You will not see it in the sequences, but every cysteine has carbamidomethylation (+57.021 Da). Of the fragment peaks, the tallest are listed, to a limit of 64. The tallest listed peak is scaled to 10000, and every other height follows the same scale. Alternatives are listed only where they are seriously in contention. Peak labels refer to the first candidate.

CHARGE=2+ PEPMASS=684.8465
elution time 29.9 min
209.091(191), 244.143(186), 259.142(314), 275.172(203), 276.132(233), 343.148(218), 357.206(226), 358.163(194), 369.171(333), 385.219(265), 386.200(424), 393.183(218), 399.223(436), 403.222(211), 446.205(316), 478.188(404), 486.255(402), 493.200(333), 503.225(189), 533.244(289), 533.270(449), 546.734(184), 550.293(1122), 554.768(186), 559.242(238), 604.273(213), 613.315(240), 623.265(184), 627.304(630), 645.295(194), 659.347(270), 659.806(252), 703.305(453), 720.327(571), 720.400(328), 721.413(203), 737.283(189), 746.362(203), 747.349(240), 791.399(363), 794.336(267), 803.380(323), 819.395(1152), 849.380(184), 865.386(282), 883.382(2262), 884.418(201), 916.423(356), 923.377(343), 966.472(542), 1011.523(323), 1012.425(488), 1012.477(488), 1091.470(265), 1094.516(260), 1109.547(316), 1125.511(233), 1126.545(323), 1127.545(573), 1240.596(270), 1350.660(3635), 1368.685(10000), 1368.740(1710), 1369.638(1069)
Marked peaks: 275.172 y2 +QK | 403.222 y3 +Q | 550.293 y4 +F | 720.400 y6 +AV | 1011.523 y9 +GSF | 1126.545 y10 +D | 1240.596 y11 +N | 720.327 b7 | 819.395 b8 +V | 966.472 b9 +F | 1094.516 b10 +Q | 385.219 y3-H2O | 386.200 y3-NH3 | 533.270 y4-NH3 | 554.768 y10-H2O++ | 703.305 b7-NH3 | 791.399 a8 | 1368.685 parent
Ranked matches:
- KNDGSFAVFQQK (0.99)
Mods: none; Molecular formula: C61H93N17O19; Monoisotopic mass: 1367.6834 Da; Precursor mass error: -3.6 ppm; Share of listed intensity explained: 46%; Observed mass: 1367.678 Da; Order taken from the database: G4-F6, Q11-K12

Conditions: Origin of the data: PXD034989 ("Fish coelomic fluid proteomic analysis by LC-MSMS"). Proteins were digested with trypsin. The spectra were recorded on timsTOF Pro.